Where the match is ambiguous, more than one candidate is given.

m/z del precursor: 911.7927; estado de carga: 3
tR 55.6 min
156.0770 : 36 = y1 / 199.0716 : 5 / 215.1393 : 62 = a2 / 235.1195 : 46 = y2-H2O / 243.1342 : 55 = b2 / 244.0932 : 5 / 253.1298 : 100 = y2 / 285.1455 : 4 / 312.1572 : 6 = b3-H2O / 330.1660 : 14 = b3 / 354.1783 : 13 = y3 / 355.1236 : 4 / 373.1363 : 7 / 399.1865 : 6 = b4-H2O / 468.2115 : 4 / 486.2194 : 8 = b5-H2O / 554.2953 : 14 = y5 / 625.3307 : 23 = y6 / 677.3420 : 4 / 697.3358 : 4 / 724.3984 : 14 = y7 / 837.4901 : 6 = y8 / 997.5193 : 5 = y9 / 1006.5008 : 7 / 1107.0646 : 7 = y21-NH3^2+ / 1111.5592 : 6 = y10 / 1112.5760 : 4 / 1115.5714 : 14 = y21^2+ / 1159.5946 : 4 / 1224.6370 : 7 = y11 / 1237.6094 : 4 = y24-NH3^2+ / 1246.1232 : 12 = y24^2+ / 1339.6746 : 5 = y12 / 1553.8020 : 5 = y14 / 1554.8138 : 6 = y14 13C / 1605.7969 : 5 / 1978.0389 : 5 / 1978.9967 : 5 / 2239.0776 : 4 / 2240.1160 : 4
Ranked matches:
#1 IESSSPSLANGHTLDLNC[Carbamidomethyl]LVASLTPH, firm
Modified residues: carbamidomethylation on C18
Chemical formula: C116H189N33O41S
Bonds covered: 15 of 25
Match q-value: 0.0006
Protein: Basement membrane-specific heparan sulfate proteoglycan core protein (Hspg2, E9PZ16)
Taxon: Mus musculus
Neutral mass: 2732.356 Da
Stretches of unproven order: I1-E2, P6-H12, T13-L14, S22-L23

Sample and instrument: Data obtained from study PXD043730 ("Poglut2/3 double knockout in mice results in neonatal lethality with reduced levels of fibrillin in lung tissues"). The biological source of the sample is Mus musculus. Conditioned serum-free medium (acetone precipitated) or decellularized ECM (urea scraped); reduced with TCEP, alkylated with iodoacetamide, trypsin digested, C18 ZipTip desalted; nanoLC C18 90 min gradient, Q Exactive Plus, positive mode, top-10 HCD DDA. Digestion protease: trypsin. Method used for fragmentation: HCD.